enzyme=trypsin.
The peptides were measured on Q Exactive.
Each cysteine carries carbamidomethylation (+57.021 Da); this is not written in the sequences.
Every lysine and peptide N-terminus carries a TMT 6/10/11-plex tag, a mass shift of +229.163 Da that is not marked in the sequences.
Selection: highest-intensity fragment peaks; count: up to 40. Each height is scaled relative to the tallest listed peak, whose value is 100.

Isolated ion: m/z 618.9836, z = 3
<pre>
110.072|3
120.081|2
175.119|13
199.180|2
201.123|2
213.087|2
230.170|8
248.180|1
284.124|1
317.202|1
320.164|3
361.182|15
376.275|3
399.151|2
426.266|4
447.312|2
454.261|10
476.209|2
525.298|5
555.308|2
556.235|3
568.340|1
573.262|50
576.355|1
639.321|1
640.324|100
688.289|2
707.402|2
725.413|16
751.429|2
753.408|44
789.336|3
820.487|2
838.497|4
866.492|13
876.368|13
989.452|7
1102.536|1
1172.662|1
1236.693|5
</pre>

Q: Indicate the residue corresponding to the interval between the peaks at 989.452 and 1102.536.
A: gap=113.084; residue=leucine or isoleucine (L/I); residue mass=113.084

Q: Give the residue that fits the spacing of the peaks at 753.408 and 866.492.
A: With a residue mass of 113.084, leucine or isoleucine (L/I) matches the gap of 113.084.

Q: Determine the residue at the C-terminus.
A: Arginine, written R.

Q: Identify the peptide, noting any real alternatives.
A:
1. SHADLLISTDPDADR (very strong)

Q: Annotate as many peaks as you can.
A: 640.324 b4 | 573.262 y5 | 753.408 b5 | 725.413 a5 | 361.182 y3 | 876.368 y8 | 175.119 y1 | 866.492 b6 | 454.261 b2 | 230.170 tag ion | 989.452 y9 | 525.298 b3 | 426.266 a2 | 838.497 a6 | 110.072 Imm-H | 556.235 y5-17 | 789.336 y7 | 399.151 int. DPDA | 688.289 y6 | 213.087 int. DP | 201.123 int. IS | 476.209 y4 | 284.124 int. PDA | 317.202 b1 | 1102.536 y10